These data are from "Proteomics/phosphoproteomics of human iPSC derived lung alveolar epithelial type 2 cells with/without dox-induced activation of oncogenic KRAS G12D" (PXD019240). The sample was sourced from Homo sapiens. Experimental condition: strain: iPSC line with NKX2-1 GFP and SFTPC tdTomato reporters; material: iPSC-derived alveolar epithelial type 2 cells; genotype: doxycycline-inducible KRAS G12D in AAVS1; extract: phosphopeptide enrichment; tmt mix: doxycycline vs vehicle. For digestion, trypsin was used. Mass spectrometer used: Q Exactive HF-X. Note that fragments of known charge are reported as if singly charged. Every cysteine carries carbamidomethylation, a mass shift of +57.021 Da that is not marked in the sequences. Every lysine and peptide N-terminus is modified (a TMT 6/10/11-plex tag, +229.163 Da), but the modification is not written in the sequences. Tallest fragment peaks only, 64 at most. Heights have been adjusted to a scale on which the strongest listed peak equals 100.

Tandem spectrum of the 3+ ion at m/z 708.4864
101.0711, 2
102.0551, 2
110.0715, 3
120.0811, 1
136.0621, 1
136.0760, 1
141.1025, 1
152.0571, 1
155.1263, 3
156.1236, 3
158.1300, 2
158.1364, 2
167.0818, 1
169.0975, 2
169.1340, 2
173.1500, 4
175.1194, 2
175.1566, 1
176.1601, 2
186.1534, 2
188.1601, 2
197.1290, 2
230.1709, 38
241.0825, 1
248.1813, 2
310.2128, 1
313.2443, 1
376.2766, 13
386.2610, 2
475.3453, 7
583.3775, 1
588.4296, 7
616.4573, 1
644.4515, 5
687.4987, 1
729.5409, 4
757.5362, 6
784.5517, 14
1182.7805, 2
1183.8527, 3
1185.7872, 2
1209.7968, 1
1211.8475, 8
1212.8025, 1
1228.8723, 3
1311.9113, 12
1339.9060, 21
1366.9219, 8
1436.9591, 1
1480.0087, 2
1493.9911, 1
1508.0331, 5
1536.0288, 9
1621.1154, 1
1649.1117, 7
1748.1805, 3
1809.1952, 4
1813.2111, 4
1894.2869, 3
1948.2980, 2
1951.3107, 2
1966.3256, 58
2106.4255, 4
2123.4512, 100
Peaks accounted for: 101.0711 [imm Q]; 230.1709 [whole tag]; 310.2128 [PVI internal]; 376.2766 [y1]; 475.3453 [y2]; 583.3775 [PKQ internal]; 588.4296 [y3]; 616.4573 [a2]; 644.4515 [b2]; 687.4987 [y4]; 729.5409 [a3]; 757.5362 [b3]; 784.5517 [y5]; 1183.8527 [a5]; 1211.8475 [b5]; 1311.9113 [a6]; 1339.9060 [b6]; 1366.9219 [y8]; 1436.9591 [b7]; 1480.0087 [y9]; 1508.0331 [a8]; 1536.0288 [b8]; 1621.1154 [a9]; 1649.1117 [b9]; 1748.1805 [b10]; 2123.4512 [precursor]
Match: GKLPKQPVIVK (confidence 0.99)
Modifications: only the fixed ones
Monoisotopic mass: 2122.4377 Da
Mass error: -0.2 ppm
Intensity explained: 67%
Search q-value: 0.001
Measured neutral mass: 2122.437 Da
Stretches of unproven order: G1-K2, P4-K5